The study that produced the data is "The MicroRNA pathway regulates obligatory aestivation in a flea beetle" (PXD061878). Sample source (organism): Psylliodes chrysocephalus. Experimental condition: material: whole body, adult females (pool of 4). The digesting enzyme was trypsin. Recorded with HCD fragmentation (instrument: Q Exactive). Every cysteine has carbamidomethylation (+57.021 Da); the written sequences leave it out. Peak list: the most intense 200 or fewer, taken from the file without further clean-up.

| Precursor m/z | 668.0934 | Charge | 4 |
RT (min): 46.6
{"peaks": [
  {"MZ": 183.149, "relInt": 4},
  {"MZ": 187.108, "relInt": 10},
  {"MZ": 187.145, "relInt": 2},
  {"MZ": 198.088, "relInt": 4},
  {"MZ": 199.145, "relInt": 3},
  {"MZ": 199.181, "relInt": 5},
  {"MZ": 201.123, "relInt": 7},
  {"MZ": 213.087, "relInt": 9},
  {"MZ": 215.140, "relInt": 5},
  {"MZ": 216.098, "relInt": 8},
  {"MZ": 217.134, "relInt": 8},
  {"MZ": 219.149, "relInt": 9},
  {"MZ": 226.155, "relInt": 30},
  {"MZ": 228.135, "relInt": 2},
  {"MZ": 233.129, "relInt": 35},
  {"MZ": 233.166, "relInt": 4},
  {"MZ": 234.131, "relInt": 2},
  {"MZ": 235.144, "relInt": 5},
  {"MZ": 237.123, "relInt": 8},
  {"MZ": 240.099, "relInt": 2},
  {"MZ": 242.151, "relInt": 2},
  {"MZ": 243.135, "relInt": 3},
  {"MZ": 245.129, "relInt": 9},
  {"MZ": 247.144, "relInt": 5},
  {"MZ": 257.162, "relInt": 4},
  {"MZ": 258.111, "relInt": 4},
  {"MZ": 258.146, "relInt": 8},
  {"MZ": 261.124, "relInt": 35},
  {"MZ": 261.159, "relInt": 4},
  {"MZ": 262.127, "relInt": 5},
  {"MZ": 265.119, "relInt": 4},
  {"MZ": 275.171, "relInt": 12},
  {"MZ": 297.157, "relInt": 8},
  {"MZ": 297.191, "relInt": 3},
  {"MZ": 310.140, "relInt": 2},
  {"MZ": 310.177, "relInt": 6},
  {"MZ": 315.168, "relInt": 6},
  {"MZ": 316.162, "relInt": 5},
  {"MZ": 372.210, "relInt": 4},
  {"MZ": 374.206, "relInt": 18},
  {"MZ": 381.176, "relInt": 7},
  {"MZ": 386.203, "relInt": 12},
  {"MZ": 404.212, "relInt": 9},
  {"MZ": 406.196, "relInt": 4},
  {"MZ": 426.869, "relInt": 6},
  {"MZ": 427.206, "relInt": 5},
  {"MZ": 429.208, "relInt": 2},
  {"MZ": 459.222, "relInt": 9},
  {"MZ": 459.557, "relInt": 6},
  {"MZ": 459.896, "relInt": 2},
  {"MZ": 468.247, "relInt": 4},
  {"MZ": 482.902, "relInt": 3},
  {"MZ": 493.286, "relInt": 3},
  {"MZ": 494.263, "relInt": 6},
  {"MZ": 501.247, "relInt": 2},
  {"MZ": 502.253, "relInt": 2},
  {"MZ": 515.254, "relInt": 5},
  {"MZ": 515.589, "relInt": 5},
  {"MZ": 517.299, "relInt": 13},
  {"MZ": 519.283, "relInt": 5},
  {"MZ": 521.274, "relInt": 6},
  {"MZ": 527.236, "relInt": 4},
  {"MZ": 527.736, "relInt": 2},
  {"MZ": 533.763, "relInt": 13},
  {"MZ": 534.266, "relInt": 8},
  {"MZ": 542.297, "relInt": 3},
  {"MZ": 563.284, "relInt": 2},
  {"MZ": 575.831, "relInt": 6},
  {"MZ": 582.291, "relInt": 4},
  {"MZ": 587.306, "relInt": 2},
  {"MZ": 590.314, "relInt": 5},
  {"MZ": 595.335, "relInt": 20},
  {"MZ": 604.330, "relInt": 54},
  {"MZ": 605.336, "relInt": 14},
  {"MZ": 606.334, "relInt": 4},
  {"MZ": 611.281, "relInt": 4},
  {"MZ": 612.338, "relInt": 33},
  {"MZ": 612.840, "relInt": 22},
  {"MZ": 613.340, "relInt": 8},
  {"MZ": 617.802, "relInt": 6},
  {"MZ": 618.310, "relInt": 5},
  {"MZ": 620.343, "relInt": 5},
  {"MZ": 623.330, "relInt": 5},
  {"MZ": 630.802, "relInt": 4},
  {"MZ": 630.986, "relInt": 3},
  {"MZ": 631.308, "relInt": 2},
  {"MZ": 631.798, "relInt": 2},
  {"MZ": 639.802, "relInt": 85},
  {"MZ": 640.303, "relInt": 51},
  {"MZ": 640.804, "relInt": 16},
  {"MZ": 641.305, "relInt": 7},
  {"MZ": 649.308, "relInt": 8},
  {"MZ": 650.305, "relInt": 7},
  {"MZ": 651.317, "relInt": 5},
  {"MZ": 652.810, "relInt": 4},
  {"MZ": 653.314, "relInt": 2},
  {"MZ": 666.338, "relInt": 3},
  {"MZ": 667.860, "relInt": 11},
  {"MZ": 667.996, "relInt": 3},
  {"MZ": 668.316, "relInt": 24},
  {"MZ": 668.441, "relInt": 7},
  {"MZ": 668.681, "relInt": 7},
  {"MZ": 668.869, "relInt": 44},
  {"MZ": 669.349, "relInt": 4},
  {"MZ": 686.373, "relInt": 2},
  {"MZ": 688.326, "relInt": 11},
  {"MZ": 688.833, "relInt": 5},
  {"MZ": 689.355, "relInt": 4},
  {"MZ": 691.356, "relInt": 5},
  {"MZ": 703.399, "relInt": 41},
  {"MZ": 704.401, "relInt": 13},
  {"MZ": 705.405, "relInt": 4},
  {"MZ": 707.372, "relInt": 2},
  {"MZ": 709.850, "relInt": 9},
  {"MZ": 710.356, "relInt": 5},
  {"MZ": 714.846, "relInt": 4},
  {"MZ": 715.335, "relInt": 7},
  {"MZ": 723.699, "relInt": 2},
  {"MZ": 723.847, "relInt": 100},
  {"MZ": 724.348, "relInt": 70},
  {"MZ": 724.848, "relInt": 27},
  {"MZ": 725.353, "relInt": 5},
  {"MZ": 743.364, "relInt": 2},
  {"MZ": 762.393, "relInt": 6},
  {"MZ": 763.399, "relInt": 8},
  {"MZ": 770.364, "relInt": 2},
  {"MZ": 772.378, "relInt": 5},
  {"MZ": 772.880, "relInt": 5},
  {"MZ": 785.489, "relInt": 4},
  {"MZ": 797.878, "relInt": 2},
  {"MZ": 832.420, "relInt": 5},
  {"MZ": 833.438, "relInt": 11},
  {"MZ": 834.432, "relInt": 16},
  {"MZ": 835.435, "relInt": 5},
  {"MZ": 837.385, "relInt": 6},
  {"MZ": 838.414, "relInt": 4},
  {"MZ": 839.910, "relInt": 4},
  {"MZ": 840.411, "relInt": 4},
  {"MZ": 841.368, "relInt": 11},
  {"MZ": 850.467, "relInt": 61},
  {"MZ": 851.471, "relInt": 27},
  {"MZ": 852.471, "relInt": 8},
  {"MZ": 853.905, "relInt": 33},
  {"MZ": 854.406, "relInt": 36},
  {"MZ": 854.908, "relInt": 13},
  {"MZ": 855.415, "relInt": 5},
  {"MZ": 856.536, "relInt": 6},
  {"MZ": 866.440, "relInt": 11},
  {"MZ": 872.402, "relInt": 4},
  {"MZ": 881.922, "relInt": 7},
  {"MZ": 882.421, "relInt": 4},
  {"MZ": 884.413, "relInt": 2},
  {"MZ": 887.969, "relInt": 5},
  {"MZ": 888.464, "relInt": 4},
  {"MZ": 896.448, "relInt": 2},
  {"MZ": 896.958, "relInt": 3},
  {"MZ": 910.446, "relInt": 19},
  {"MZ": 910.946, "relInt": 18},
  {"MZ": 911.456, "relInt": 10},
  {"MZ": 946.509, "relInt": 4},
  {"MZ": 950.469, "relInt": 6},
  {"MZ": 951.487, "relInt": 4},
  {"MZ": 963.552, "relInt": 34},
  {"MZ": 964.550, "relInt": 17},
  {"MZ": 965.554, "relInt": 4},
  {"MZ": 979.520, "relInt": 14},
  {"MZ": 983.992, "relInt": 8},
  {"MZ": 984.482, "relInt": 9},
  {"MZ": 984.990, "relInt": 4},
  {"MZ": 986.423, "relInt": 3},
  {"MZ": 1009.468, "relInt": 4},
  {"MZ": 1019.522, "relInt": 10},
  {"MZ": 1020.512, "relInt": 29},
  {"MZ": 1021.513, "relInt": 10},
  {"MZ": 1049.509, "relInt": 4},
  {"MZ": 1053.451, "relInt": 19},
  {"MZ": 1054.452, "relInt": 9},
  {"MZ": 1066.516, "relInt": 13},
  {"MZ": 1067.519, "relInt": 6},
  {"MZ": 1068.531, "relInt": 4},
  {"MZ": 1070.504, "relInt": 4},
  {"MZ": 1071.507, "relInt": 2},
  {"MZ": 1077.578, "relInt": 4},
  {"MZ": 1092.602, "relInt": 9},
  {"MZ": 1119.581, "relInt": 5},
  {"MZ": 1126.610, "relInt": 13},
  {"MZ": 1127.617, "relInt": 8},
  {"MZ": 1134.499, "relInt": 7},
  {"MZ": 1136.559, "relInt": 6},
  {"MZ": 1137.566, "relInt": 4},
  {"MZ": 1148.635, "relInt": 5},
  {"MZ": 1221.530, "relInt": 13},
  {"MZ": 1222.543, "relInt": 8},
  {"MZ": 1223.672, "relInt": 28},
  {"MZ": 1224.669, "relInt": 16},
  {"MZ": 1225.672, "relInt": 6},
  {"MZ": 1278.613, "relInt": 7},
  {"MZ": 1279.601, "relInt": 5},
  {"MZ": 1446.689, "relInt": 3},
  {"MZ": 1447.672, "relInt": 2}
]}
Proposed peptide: PKPAKQEGDDPDPAPYLFVSLEQK 0.99
Molecular formula: C121H185N29O39 | Explained intensity: 67% | Protein: Myosin heavy chain, muscle (PSYICH_LOCUS1747, A0A9P0CBR1) | Protein's organism: Psylliodes chrysocephalus | Residues whose order the peaks leave open: P1-K2, P3-D9, Q23-K24
Peaks accounted for: y2 (275.17) | y3 (404.21) | y4 (517.30) | y5 (604.33) | y6 (703.40) | y7 (850.47) | y8 (963.55) | y9 (1126.61) | y10 (1223.67) | y10 2+ (612.34) | b2 (226.16) | b9 (951.49) | b10 (1066.52) | b10 2+ (533.76) | b11 2+ (582.29) | b12 (1278.61) | b12 2+ (639.80) | b12 3+ (426.87) | b13 2+ (688.33) | b13 3+ (459.22) | b14 (1446.69) | b14 2+ (723.85) | b14 3+ (482.90) | b15 2+ (772.38) | b15 3+ (515.25) | b16 2+ (853.91) | b17 2+ (910.45) | b18 2+ (983.99) | b19 3+ (689.36) | y2-H2O (257.16) | y2-NH3 (258.15) | y3-H2O (386.20) | y5-NH3 (587.31) | y6-NH3 (686.37) | y7-NH3 (833.44) | b12-H2O 2+ (630.80) | b14-H2O 2+ (714.85) | b14-NH3 2+ (715.34) | int(VS) (187.11) | int(SL) (201.12) | int(DP) (213.09) | int(LE-CO) (215.14) | int(FV-CO) (219.15) | int(PY-CO) (233.13) | int(LF-CO) (233.17) | int(QE-H2O) (240.10) | int(LE) (243.14) | int(FV) (247.14) | int(QE) (258.11) | int(PY) (261.12) | int(LF) (261.16) | int(KPA) (297.19) | int(PDP) (310.14) | int(PYL) (374.21) | int(PDPA) (381.18) | int(PYLF) (521.27) | int(PAPYL) (542.30) | int(PYLFV) (620.34) | int(PYLFVS) (707.37) | int(PY-CO) iso1 (234.13) | int(PY) iso1 (262.13) | b12 3+ iso1 (427.21) | b13 3+ iso1 (459.56) | b13 3+ iso2 (459.90) | b15 3+ iso1 (515.59) | b10 2+ iso1 (534.27) | y5 iso1 (605.34) | y5 iso2 (606.33) | y10 2+ iso1 (612.84) | y10 2+ iso2 (613.34) | b12-H2O 2+ iso1 (631.31) | b12 2+ iso1 (640.30) | b12 2+ iso2 (640.80) | b12 2+ iso3 (641.31) | b13 2+ iso1 (688.83) | y6 iso1 (704.40) | y6 iso2 (705.41) | b14 2+ iso1 (724.35) | b14 2+ iso2 (724.85) | b14 2+ iso3 (725.35) | b15 2+ iso1 (772.88) | y7 iso1 (851.47) | y7 iso2 (852.47) | b16 2+ iso1 (854.41) | b16 2+ iso2 (854.91) | b16 2+ iso3 (855.42) | b17 2+ iso1 (910.95) | y8 iso1 (964.55) | y8 iso2 (965.55) | b10 iso1 (1067.52) | b10 iso2 (1068.53) | y9 iso1 (1127.62) | y10 iso1 (1224.67) | y10 iso2 (1225.67)